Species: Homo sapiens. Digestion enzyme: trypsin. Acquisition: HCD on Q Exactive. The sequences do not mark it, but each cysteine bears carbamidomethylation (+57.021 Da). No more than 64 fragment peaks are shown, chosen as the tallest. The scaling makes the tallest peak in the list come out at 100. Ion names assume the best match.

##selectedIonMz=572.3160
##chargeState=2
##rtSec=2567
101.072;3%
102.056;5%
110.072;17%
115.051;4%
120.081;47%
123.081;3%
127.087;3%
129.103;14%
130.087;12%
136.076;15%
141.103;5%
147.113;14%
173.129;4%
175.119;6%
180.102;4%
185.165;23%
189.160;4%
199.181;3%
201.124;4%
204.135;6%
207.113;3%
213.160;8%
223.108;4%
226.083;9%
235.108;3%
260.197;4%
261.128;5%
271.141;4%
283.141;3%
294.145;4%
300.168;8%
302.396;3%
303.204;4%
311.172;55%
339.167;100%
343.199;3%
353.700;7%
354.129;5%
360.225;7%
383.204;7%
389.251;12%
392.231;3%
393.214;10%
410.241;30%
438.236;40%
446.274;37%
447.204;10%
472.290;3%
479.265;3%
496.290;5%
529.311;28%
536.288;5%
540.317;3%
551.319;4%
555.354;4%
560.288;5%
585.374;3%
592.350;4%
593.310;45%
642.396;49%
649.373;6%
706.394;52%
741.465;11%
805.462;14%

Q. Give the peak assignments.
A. [(147.113, "y1"), (389.251, "y2"), (446.274, "y3"), (593.310, "y4"), (706.394, "y5"), (353.700, "y5(2+)"), (805.462, "y6"), (226.083, "b2"), (339.167, "b3"), (438.236, "b4"), (551.319, "b5"), (129.103, "y1-H2O"), (130.087, "y1-NH3"), (529.311, "y4-CH4SO"), (642.396, "y5-CH4SO"), (741.465, "y6-CH4SO"), (311.172, "a3"), (410.241, "a4"), (540.317, "precursor-CH4SO(2+)"), (185.165, "int LV-CO"), (213.160, "int LV"), (261.128, "int IM(ox)"), (300.168, "int GK(gg)"), (447.204, "int M(ox)GK(gg)"), (560.288, "int IM(ox)GK(gg)"), (101.072, "imm Q")]

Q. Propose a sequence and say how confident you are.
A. (pyro)-QNLVIM(ox)GK(gg)K
Probability correct: 99%
Competing matches: none

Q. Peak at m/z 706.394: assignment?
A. The signal at m/z 706.394 is annotated y5: the last 5 residues (IMGKK), charge 1+.

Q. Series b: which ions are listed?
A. b2, b3, b4 and b5.